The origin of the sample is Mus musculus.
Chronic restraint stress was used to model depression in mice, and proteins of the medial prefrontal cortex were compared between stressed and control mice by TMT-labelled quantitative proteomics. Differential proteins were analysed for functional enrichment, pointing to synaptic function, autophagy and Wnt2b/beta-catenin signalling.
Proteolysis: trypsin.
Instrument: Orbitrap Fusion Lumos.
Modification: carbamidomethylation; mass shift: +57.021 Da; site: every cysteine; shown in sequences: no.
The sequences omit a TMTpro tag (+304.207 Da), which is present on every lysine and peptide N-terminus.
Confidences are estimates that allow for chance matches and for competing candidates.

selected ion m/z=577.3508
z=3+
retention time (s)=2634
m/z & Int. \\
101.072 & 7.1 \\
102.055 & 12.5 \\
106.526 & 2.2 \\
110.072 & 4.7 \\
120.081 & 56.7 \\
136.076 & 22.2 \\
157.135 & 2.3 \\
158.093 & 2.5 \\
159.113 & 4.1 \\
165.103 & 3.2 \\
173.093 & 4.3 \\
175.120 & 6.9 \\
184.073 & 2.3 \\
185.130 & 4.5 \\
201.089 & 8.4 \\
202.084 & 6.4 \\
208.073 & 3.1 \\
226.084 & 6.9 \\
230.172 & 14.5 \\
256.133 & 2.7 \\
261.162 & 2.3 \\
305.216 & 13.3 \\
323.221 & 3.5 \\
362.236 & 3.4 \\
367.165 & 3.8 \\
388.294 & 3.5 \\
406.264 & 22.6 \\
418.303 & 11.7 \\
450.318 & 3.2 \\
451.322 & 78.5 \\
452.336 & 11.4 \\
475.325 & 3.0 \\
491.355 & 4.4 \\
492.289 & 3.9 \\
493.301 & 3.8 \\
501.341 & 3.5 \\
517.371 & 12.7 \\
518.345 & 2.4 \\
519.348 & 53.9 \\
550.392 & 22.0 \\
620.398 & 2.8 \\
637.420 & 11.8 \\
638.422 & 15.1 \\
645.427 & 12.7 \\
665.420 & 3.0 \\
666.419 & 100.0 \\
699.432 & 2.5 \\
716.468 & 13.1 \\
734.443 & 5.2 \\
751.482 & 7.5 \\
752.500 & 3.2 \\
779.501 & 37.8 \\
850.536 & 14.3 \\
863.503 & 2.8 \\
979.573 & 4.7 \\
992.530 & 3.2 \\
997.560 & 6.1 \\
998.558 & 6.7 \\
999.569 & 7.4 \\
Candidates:
1. TLFLAENSVK 99%
Mods: only the fixed ones | Matched intensity: 69% | Bond coverage: 9 of 9 | Protein: Protein sidekick-2 (Sdk2, Q6V4S5) | Residues: 1681-1690 | Taxon: Mus musculus | Measured neutral mass: 1729.031 Da | Stretches of unproven order: none
Labelled peaks: b3+ at 666.419; y1+ at 451.322; imm(F) at 120.081; b2+ at 519.348; b4+ at 779.501; b1+ at 406.264; y2+ at 550.392; a3+ at 638.422; b5+ at 850.536; tag ion at 305.216; imm(E) at 102.055; y3+ at 637.420; int AE at 201.089; int NS at 202.084; y4-NH3+ at 734.443; b6+ at 979.573; int LA at 185.130; a2+ at 491.355; int AE-CO at 173.093; b2-H2O+ at 501.341; y3-NH3+ at 620.398; int LF at 261.162; int NS-H2O at 184.073; int LA-CO at 157.135